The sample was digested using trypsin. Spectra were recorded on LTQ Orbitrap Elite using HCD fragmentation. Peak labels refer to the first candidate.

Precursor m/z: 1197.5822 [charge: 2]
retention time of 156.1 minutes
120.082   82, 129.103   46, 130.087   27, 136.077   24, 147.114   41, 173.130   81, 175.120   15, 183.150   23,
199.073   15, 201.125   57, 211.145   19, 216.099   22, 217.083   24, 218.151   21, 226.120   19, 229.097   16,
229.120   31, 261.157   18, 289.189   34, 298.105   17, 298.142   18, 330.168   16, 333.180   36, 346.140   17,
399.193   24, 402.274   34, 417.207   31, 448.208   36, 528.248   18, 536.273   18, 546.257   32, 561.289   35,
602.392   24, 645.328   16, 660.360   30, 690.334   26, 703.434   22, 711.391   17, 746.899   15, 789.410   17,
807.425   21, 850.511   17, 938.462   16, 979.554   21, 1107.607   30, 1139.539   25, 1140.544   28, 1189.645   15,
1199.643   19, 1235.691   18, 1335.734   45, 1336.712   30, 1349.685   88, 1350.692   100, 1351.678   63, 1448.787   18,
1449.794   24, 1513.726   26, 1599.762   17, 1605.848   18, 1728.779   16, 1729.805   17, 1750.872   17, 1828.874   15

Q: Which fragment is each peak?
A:
| m/z | ion |
|---|---|
| 147.114 | y1 |
| 218.151 | y2 |
| 289.189 | y3 |
| 402.274 | y4 |
| 602.392 | y6 |
| 703.434 | y7 |
| 850.511 | y8 |
| 979.554 | y9 |
| 1107.607 | y10 |
| 1335.734 | y12 |
| 129.103 | y1-H2O |
| 130.087 | y1-NH3 |
| 201.125 | y2-NH3 |
| 298.105 | b3-H2O |
| 120.082 | F immonium |

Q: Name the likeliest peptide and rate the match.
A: EADTNNDGEIDIQEFTSLLAAK - 0.90
Apparently also in the isolation window: TVESFVESYPISNMFVIDGEK [z=2] - b3 330.168, y3 333.180, y4 448.208, y5 561.289, y6 660.360, y7 807.425, b10 1139.539, y12 1349.685